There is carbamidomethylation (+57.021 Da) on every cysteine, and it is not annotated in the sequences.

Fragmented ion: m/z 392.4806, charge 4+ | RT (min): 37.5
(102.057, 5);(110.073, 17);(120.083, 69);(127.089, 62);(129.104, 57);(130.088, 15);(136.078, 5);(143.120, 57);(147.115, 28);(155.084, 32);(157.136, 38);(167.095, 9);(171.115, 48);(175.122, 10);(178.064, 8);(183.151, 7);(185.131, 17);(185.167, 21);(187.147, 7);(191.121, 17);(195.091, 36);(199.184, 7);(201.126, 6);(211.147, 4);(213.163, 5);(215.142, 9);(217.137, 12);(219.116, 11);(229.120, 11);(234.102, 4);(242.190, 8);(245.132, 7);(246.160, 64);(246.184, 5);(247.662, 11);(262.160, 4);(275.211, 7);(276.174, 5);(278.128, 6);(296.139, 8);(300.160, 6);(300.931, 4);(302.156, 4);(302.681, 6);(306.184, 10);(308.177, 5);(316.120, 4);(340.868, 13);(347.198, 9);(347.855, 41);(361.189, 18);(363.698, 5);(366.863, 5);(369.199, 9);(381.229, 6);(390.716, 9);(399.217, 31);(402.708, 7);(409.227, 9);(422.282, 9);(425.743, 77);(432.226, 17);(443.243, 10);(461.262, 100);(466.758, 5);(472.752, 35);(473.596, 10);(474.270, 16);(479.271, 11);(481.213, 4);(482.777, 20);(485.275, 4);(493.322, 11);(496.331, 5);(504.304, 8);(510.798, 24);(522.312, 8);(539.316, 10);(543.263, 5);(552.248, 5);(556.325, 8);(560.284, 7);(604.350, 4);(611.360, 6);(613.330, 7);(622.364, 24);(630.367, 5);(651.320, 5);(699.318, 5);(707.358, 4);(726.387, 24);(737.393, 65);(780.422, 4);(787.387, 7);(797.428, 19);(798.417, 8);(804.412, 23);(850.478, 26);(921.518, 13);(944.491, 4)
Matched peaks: y1 +R = 175.12; y2 +A = 246.16; y3 +D = 361.19; y4 +A = 432.23; y5 +Q = 560.28; y6 +F = 707.36; y7 +P = 804.41; y7^2+ = 402.71; y8^2+ +K = 466.76; y11^2+ +TII = 630.37; y13^3+ +GH = 485.28; b2 +LG = 171.12; b3 +H = 308.18; b4 +T = 409.23; b5 +I = 522.31; y5-NH3 = 543.26; y7-NH3 = 787.39; a2 = 143.12; a4 = 381.23; int(GHT-H2O) = 278.13; int(GHT) = 296.14; immonium H = 110.07; immonium F = 120.08
What it could be:
1) LGHTIIKPFQADAR: 0.99
Modifications: none; Molecular formula: C71H115N21O19; Monoisotopic mass: 1565.8678 Da; Measured neutral mass: 1565.893 Da

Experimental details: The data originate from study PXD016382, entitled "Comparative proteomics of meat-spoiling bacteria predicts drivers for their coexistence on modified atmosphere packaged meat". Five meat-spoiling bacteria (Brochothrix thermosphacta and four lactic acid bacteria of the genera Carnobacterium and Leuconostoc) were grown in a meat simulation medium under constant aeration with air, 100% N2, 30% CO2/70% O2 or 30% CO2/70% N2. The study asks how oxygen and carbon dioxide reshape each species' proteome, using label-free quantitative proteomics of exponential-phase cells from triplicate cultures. Conditions of this sample: material: bacterial cells; medium: meat simulation medium; time: exponential growth phase. Protease used: trypsin. Instrument = Q Exactive HF-X; fragmentation = HCD.